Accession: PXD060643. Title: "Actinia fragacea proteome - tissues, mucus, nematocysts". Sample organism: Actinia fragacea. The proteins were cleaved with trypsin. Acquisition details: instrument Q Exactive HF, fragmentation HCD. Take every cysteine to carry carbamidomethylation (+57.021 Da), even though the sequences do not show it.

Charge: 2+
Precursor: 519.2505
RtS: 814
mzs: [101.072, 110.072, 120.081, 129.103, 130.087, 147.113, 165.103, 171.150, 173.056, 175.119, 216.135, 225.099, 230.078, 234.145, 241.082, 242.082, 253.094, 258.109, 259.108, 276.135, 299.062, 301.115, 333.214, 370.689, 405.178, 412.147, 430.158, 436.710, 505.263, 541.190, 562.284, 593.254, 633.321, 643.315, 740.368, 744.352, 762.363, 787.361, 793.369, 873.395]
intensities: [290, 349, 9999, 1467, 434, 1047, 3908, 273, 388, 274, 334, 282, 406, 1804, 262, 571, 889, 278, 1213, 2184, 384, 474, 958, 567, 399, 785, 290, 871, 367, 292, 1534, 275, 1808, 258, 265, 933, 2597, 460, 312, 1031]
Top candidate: FQEAGGDVSK, probability 0.99
Modified residues: none
Chemical formula: C44H68N12O17
Mass error: +3.8 ppm
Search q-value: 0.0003
Precursor neutral mass: 1036.486 Da
Cleavage: one end was not made by the enzyme
Order not shown by the fragments: F1-Q2, G6-D7
Annotated peaks: imm. F = 120.081, y8 = 762.363, b2 = 276.135, y7 = 633.321, y2 = 234.145, y6 = 562.284, y1-H2O = 129.103, b2-NH3 = 259.108, y1 = 147.113, y9-NH3 = 873.395, y3 = 333.214, y8-H2O = 744.352, y9-H2O++ = 436.710, int AGGD = 301.115, y1-NH3 = 130.087, int GGD = 230.078, b3 = 405.178, int GD = 173.056, y5 = 505.263, y2-H2O = 216.135, imm. Q = 101.072, int QE = 258.109